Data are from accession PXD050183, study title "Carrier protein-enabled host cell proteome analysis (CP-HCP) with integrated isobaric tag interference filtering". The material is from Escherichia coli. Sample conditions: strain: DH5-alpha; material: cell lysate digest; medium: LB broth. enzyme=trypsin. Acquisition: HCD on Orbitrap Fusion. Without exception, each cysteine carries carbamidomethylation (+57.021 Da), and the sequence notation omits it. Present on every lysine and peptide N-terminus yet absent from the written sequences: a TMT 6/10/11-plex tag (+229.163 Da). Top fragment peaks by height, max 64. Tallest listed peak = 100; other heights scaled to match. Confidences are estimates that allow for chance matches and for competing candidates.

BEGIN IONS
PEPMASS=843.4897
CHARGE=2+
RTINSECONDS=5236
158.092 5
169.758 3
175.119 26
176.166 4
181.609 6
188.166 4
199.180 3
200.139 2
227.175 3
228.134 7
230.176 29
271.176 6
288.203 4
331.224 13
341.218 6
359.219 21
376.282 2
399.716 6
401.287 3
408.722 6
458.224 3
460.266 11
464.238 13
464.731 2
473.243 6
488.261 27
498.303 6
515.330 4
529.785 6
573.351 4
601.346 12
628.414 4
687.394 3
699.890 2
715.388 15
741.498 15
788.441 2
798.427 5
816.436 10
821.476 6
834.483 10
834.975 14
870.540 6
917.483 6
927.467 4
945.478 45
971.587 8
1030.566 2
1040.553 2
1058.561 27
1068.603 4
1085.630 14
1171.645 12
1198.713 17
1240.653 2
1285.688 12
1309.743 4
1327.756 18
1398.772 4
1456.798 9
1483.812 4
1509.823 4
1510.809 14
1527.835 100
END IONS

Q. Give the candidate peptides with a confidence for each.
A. {"EELNTELLNLLR": "99%"}

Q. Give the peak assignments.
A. 158.092: y1-NH3; 175.119: y1; 199.180: LL-CO internal; 200.139: LN-CO internal; 227.175: LL internal; 228.134: LN internal; 271.176: y2-NH3; 288.203: y2; 341.218: LLN internal; 401.287: y3; 458.224: ELNT internal; 498.303: y4-NH3; 515.330: y4; 628.414: y5; 715.388: b4; 741.498: y6; 798.427: b5-H2O; 816.436: b5; 834.483: prec-H2O^2+; 834.975: prec-NH3^2+; 870.540: y7; 917.483: a6; 927.467: b6-H2O; 945.478: b6; 971.587: y8; 1030.566: a7; 1040.553: b7-H2O; 1058.561: b7; 1068.603: y9-NH3; 1085.630: y9; 1171.645: b8; 1198.713: y10; 1285.688: b9; 1309.743: y11-H2O; 1327.756: y11; 1398.772: b10

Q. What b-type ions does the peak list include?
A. b4, b5, b6, b7, b8, b9 and b10.